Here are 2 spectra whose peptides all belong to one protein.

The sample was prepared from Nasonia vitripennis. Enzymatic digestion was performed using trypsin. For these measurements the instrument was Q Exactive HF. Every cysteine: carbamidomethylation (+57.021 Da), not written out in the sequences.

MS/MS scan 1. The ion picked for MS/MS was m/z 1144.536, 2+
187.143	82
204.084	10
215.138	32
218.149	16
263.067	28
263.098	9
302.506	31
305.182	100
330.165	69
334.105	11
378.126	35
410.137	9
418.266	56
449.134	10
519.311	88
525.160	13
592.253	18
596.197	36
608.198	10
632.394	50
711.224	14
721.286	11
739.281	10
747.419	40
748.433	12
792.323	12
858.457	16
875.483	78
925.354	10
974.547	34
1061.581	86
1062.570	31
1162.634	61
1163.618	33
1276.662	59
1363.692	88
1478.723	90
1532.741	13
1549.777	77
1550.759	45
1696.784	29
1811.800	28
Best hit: TIDFDM(+15.99)ADSNTSVQDLTLSAK (prob. 99%)
Fragment annotation:
218.149,y2
305.182,y3
418.266,y4
519.311,y5
632.394,y6
747.419,y7
875.483,y8
974.547,y9
1061.581,y10
1162.634,y11
1276.662,y12
1363.692,y13
1478.723,y14
1549.777,y15
1696.784,y16
1811.800,y17
215.138,b2
330.165,b3
592.253,b5
739.281,b6
925.354,b8
858.457,y8-NH3
1532.741,y15-NH3
721.286,b6-H2O
792.323,b7-H2O
187.143,a2
263.067,internal DM(+15.99)
334.105,internal DM(+15.99)A
378.126,internal DFD
410.137,internal FDM(+15.99)
449.134,internal DM(+15.99)AD
525.160,internal DFDM(+15.99)

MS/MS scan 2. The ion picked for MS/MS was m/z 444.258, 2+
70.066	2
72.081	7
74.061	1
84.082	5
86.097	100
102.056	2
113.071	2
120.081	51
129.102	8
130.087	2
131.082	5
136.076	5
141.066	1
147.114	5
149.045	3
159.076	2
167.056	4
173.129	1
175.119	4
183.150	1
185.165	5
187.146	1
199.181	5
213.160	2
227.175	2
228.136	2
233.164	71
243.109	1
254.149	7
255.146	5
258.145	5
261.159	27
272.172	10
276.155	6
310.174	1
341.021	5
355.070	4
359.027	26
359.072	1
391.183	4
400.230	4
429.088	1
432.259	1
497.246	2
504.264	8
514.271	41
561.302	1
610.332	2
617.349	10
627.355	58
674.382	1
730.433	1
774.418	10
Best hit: LFINQPR (prob. 99%)
Fragment annotation:
175.119,y1
272.172,y2
400.230,y3
514.271,y4
627.355,y5
774.418,y6
261.159,b2
255.146,y2-NH3
497.246,y4-NH3
610.332,y5-NH3
233.164,a2
228.136,internal IN
243.109,internal NQ
70.066,Imm-P
86.097,Imm-L/I
120.081,Imm-F

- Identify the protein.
  Thioredoxin-like protein 1 (100114636, A0A7M7LK12).

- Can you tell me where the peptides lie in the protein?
  LFINQPR (194-200), TIDFDMADSNTSVQDLTLSAK (201-221).

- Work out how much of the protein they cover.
  10% of the protein: 28 of 287 residues.